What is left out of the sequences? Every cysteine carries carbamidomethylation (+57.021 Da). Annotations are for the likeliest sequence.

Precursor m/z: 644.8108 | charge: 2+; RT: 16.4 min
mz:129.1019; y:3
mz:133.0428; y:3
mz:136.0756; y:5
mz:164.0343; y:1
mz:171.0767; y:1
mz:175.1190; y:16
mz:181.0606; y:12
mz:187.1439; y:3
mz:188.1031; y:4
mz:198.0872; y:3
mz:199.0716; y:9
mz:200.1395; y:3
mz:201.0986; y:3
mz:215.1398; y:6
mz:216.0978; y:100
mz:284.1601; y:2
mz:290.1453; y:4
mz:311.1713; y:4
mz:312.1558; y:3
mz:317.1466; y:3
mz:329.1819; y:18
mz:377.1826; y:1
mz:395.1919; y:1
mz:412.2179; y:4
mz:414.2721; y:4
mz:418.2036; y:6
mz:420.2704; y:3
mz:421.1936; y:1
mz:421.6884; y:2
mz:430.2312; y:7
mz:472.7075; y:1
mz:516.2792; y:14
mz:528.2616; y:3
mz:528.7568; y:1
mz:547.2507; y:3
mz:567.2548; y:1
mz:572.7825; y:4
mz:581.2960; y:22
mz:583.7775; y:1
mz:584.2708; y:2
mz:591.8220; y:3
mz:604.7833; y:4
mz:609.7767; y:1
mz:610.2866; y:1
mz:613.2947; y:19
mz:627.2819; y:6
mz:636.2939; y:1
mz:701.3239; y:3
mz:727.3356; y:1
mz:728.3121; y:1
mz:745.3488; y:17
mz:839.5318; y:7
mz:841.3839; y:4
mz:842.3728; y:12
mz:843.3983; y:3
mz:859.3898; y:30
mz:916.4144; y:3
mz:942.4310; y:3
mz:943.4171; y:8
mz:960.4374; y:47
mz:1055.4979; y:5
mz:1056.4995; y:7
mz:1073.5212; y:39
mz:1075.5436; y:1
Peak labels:
175.1190 y1+ +R
290.1453 y2+ +D
418.2036 y3+ +Q
547.2507 y4+ +E
745.3488 y6+ +TP
859.3898 y7+ +N
960.4374 y8+ +T
1073.5212 y9+ +L
216.0978 b2+ +SQ
329.1819 b3+ +L
430.2312 b4+ +T
727.3356 y6-H2O+
841.3839 y7-H2O+
421.1936 y7-H2O++
421.6884 y7-NH3++
942.4310 y8-H2O+
943.4171 y8-NH3+
1056.4995 y9-NH3+
528.2616 y9-H2O++
528.7568 y9-NH3++
198.0872 b2-H2O+
199.0716 b2-NH3+
311.1713 b3-H2O+
312.1558 b3-NH3+
412.2179 b4-H2O+
188.1031 a2+
636.2939 parent-NH3++
187.1439 int(LT-CO)
215.1398 int(LT)
317.1466 int(TNT)
Proposed sequence: SQLTNTPEQDR
Probability: 0.99
Elemental formula: C51H85N17O22
Theoretical neutral mass: 1287.6055 Da
Matched intensity: 70%
Precursor neutral mass: 1287.607 Da
Termini: one end was not made by the enzyme

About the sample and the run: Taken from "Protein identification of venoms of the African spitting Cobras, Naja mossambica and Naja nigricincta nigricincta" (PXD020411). Species listed for the study: Naja mossambica and Naja nigricincta nigricincta. Proteomic identification of the crude venoms of two southern African spitting cobras, Naja mossambica and Naja nigricincta nigricincta. Venoms were analysed after silver-stained or unstained SDS-PAGE with in-gel digestion, after acetonitrile precipitation with in-solution digestion, or without digestion; unstained gel samples were re-run with precursor exclusion lists to increase identifications. Peptides were produced with trypsin as the protease.